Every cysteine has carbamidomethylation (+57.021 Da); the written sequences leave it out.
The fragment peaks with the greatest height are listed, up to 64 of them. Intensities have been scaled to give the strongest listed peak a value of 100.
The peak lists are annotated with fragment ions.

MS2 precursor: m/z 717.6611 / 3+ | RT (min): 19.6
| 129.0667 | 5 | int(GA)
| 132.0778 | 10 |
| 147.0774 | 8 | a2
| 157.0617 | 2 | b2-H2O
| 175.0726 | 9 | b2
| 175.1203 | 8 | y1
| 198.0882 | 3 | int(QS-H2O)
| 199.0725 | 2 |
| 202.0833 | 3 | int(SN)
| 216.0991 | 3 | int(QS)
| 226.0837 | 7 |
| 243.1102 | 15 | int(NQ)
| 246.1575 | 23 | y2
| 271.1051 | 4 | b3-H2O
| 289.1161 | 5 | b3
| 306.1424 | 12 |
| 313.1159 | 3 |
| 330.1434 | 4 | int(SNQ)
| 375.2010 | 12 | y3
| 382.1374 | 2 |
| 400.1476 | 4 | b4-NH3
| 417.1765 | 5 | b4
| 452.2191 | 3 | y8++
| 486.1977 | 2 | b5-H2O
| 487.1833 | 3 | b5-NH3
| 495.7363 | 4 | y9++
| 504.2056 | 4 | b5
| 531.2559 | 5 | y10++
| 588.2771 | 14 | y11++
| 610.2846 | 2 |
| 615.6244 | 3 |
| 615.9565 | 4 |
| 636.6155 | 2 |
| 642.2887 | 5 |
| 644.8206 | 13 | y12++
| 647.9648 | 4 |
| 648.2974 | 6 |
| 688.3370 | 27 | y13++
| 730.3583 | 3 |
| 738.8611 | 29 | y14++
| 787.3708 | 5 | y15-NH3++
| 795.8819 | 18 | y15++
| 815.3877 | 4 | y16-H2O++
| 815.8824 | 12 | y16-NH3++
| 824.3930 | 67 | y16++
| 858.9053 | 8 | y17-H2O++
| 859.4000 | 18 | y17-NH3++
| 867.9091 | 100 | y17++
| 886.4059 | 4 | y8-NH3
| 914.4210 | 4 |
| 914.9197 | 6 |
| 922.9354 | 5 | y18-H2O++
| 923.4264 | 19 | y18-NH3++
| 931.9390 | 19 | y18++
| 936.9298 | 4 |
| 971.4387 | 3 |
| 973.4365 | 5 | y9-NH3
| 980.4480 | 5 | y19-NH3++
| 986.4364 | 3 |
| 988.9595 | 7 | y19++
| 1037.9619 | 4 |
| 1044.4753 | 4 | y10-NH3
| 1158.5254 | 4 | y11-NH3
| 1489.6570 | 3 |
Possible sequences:
  SSNQSGNTSLNASGAERDEAR - 0.99
Mods: none
Elemental formula: C81H135N31O38
Calculated mass: 2149.9584 Da
Explained intensity: 85%
Bond coverage: 15 of 20
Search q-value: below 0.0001
Species: Trichoplusia ni
Precursor neutral mass: 2149.961 Da
Order not fixed by the main ion series: G14-D18

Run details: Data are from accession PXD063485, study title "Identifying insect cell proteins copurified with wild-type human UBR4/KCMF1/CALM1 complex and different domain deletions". Source species: Trichoplusia ni. Recorded for this sample: strain: High Five cells; material: purified recombinant human UBR4/KCMF1/CALM1 complex with copurified insect proteins; extract: HisTrap affinity and size-exclusion purification. enzyme=trypsin. The spectra come from Orbitrap Exploris 480, and fragmentation was by HCD.